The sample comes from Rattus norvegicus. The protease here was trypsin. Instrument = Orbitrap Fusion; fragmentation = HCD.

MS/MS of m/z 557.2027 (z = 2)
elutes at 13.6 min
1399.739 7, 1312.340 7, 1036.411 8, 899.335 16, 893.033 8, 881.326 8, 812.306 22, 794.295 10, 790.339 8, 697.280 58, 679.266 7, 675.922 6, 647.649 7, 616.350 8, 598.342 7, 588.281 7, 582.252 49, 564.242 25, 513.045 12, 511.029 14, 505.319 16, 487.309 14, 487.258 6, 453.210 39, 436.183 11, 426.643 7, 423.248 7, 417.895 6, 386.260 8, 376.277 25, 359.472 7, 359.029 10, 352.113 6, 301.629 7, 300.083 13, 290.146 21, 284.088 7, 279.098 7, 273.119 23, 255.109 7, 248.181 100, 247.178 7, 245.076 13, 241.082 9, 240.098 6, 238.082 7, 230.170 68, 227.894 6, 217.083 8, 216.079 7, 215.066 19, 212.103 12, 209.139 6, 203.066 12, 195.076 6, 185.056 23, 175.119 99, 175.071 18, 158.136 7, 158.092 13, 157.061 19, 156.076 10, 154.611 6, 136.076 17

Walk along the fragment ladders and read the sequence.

Precursor record: m/z 557.2027 | charge 2+ | neutral mass 1112.391 Da.

y ions in order from the C-terminus, measured from water plus a proton (19.018):
y1 175.119: +156.101 = R
y2 290.146: +115.027 = D
y3 453.210: +163.064 = Y
y4 582.252: +129.042 = E
y5 697.280: +115.028 = D
y6 812.306: +115.026 = D
y7 899.335: +87.029 = S
Interval from the last y ion to the full peptide (MH+): 214.06 = unidentified residues

These singly charged ions give only part of the sequence: {214.06}SDDEYDR.

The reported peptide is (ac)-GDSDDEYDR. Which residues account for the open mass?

(ac)-GD accounts for the 214.06 gap (calc. 214.059).
Its calculated mass is 1112.389 Da, and the precursor gives 1112.391.

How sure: very strong
Peak assignments: immonium Y (136.076); y1-NH3 (158.092); internal DS-CO (175.071); y1 (175.119); internal DS-H2O (185.056); internal DS (203.066); b2 (215.066); internal DE-CO (217.083); internal DE (245.076); y2-NH3 (273.119); internal YD (279.098); b3-H2O (284.088); y2 (290.146); y3-NH3 (436.183); y3 (453.210); y4-H2O (564.242); y4 (582.252); y5-H2O (679.266); y5 (697.280); y6-H2O (794.295); y6 (812.306); y7-H2O (881.326); y7 (899.335)